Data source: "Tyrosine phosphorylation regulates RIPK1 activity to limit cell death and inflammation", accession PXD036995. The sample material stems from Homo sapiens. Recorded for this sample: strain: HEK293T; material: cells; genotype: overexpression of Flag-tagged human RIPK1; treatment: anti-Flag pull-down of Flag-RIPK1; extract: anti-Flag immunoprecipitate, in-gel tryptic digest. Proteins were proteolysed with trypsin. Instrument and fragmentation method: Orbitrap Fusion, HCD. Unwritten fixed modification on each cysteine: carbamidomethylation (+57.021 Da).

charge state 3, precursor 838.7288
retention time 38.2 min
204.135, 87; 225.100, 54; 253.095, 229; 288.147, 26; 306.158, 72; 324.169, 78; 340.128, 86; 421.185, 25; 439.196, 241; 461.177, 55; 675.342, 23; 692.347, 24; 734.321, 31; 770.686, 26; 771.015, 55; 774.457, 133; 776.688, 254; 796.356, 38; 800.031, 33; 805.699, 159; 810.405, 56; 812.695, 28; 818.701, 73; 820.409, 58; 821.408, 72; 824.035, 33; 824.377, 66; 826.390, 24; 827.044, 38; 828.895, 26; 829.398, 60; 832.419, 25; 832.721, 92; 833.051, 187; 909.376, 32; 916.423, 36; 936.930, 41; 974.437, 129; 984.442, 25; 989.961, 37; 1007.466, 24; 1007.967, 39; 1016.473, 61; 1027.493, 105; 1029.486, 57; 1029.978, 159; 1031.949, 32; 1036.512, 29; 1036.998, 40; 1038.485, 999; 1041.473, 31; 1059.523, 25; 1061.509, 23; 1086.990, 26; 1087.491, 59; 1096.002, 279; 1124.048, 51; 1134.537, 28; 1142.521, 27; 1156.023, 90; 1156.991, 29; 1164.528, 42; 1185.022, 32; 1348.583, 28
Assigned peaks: 1038.485 -> y17 2+; 1096.002 -> y18 2+; 776.688 -> y19 3+; 439.196 -> b4; 253.095 -> internal-HD; 833.051 -> precursor-NH3 3+; 1029.978 -> y17-NH3 2+; 805.699 -> y20 3+; 832.721 -> precursor-H2O 3+; 1156.023 -> b19 2+; 204.135 -> y2; 340.128 -> internal-SHD; 324.169 -> b3; 306.158 -> b3-H2O; 1087.491 -> y18-NH3 2+; 1029.486 -> y17-H2O 2+; 225.100 -> internal-SH; 1164.528 -> y19 2+; 989.961 -> y16 2+; 916.423 -> y15 2+; 1348.583 -> y11; 1086.990 -> y18-H2O 2+; 421.185 -> b4-H2O
What it could be:
1. VSHDPFAQQRPYENFQNTEGK with a sodium ion in place of a proton (+21.982 Da) (unlocalised) (prob. 0.40)
2. something else (prob. 0.60)
Precursor neutral mass: 2513.165 Da